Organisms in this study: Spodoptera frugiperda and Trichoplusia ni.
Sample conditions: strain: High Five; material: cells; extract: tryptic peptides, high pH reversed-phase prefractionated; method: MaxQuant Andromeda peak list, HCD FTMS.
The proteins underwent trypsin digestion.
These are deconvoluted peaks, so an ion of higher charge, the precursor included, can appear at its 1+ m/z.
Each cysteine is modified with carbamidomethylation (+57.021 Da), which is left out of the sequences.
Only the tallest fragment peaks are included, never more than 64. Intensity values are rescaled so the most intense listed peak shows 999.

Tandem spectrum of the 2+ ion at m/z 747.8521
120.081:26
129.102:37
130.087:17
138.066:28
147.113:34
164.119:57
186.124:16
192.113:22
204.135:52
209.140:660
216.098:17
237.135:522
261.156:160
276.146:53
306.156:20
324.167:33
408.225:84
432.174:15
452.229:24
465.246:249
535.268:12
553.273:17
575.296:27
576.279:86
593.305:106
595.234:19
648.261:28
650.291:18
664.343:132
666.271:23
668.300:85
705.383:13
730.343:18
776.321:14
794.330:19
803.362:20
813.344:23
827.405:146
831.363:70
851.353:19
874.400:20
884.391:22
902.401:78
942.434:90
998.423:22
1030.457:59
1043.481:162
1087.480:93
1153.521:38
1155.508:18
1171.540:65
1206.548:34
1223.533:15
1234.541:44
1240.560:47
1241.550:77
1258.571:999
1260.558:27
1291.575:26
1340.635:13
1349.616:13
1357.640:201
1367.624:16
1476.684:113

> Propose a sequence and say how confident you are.
HVSQTDYAQGFGGK - confident, 99%

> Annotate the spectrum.
120.081 (imm(F)) | 129.102 (y1-H2O) | 130.087 (y1-NH3) | 147.113 (y1) | 186.124 (y2-H2O) | 204.135 (y2) | 209.140 (a2) | 216.098 (int(SQ)) | 237.135 (b2) | 261.156 (y3) | 306.156 (b3-H2O) | 324.167 (b3) | 408.225 (y4) | 432.174 (int(SQTD)) | 452.229 (b4) | 465.246 (y5) | 535.268 (b5-H2O) | 553.273 (b5) | 576.279 (y6-NH3) | 593.305 (y6) | 650.291 (b6-H2O) | 664.343 (y7) | 668.300 (b6) | 827.405 (y8) | 831.363 (b7) | 874.400 (a8) | 884.391 (b8-H2O) | 902.401 (b8) | 942.434 (y9) | 1030.457 (b9) | 1043.481 (y10) | 1087.480 (b10) | 1153.521 (y11-H2O) | 1171.540 (y11) | 1206.548 (a11) | 1234.541 (b11) | 1240.560 (y12-H2O) | 1241.550 (y12-NH3) | 1258.571 (y12) | 1291.575 (b12) | 1357.640 (y13)

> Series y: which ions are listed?
y1, y2, y3, y4, y5, y6, y7, y8, y9, y10, y11, y12 and y13.